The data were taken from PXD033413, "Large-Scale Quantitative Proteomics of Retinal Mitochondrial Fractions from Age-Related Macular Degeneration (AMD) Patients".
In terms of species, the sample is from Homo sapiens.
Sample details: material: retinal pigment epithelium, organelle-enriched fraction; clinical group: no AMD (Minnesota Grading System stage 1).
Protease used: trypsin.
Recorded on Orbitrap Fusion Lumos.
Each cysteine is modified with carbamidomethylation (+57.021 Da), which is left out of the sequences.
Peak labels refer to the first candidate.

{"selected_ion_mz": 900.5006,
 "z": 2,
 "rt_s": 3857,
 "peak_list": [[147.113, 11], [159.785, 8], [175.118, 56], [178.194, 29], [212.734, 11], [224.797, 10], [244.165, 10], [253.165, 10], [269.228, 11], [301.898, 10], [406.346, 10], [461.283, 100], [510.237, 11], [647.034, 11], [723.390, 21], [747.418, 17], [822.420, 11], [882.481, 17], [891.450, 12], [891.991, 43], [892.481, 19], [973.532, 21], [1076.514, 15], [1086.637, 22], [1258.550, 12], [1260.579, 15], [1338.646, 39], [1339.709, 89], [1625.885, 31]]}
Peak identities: 175.118 -> y1 | 461.283 -> y4 | 973.532 -> y9 | 1086.637 -> y10 | 1339.709 -> b12 | 1625.885 -> b15 | 891.991 -> p-NH3²⁺
Sequence: SREVLELGQVLDTGKR - strong, 90%
Mods: none; Backbone bonds with an ion: 4 of 15; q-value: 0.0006; Protein match: Protein canopy homolog 4 (CNPY4, Q8N129); Residues: 58-73; Organism: Homo sapiens; Observed mass: 1798.987 Da; Stretches of unproven order: S1-E6, G8-D12, T13-K15